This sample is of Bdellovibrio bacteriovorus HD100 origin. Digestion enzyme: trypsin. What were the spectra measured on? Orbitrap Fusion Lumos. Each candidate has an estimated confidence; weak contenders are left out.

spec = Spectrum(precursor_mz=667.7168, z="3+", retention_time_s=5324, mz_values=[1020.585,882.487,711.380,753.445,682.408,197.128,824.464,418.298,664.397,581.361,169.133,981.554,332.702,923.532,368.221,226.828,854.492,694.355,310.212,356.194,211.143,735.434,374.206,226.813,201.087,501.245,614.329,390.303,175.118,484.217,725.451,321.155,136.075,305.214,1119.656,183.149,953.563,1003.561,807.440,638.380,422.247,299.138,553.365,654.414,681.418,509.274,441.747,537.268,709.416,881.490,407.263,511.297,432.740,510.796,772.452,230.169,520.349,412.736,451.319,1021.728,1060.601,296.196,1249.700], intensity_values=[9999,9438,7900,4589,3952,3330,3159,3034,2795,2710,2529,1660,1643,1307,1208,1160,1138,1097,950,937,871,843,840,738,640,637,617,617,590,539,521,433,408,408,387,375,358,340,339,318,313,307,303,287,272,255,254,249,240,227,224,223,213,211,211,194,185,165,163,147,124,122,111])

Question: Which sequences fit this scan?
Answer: (tmtpro)-LYTAEVPVLPLYYR (prob. 99%)

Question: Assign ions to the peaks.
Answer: 1020.585 -> y8 | 882.487 -> b5 | 711.380 -> y5 | 753.445 -> b4 | 682.408 -> b3 | 197.128 -> int. VP | 824.464 -> y6 | 418.298 -> b1 | 664.397 -> b3-H2O | 581.361 -> b2 | 169.133 -> int. VP-CO | 981.554 -> b6 | 923.532 -> y7 | 854.492 -> a5 | 694.355 -> y5-NH3 | 310.212 -> int. PVL | 356.194 -> y5 2+ | 211.143 -> int. LP | 735.434 -> b4-H2O | 374.206 -> int. PLY | 201.087 -> int. AE | 501.245 -> y3 | 614.329 -> y4 | 390.303 -> a1 | 175.118 -> y1 | 484.217 -> y3-NH3 | 725.451 -> a4 | 321.155 -> y2-NH3 | 136.075 -> imm. Y | 305.214 -> whole tag | 1119.656 -> y9 | 183.149 -> int. LP-CO | 953.563 -> a6 | 1003.561 -> y8-NH3 | 807.440 -> y6-NH3 | 553.365 -> a2 | 654.414 -> a3 | 537.268 -> int. PLYY | 407.263 -> int. PVLP | 511.297 -> y8 2+ M+1 | 510.796 -> y8 2+ | 520.349 -> int. PVLPL | 412.736 -> y6 2+ | 1060.601 -> b7-H2O | 296.196 -> int. VPV